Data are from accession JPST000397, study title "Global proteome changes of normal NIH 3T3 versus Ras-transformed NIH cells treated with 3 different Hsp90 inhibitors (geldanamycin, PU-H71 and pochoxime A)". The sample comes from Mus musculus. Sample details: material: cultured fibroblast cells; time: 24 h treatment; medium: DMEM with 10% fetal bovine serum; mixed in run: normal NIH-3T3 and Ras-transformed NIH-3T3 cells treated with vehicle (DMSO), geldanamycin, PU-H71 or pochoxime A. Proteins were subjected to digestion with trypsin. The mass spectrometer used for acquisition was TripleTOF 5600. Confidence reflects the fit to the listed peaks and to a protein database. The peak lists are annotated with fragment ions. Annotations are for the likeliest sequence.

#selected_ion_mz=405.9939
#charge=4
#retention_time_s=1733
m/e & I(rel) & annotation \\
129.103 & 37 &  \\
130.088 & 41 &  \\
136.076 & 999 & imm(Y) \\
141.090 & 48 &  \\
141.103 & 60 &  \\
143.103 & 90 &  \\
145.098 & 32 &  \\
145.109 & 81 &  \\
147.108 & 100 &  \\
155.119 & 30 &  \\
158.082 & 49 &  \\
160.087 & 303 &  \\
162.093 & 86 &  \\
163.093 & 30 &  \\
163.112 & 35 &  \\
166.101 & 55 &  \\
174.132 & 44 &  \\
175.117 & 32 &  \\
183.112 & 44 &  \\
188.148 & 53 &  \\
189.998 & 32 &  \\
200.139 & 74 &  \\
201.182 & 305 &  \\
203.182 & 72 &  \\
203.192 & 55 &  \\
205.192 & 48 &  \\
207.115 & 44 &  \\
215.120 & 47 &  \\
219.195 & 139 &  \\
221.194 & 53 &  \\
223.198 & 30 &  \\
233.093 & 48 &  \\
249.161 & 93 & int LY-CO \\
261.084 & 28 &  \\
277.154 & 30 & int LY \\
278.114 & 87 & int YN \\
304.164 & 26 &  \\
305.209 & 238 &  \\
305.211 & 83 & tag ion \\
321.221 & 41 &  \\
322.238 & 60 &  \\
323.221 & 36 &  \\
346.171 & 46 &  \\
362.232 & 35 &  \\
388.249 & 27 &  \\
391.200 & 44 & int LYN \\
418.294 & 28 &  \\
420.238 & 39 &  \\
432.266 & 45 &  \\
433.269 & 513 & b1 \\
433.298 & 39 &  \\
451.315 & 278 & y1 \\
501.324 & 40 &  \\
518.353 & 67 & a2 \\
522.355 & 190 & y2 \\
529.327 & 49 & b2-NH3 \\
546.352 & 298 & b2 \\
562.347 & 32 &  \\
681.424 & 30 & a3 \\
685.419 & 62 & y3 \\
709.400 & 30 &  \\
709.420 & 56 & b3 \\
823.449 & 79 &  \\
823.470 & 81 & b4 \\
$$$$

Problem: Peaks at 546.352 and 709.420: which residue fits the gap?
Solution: The gap equals 163.068 and corresponds to tyrosine (Y), which has a residue mass of 163.063.

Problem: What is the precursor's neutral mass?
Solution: Result 1619.946 Da; calc: (m/z − 1.00728) × 4.

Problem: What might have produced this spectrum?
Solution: [+304.2054]-QLYNIYAK[+304.2054]
Match probability: 0.99
Competing matches: none

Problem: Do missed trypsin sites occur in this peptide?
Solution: It has none.

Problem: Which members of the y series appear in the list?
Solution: y1, y2 and y3.

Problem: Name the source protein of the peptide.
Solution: ATP-dependent Clp protease proteolytic subunit, mitochondrial (Clpp, O88696), residues 200 to 207.

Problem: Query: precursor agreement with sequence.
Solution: The error is -1.9 ppm, given a calculated m/z of 405.9947.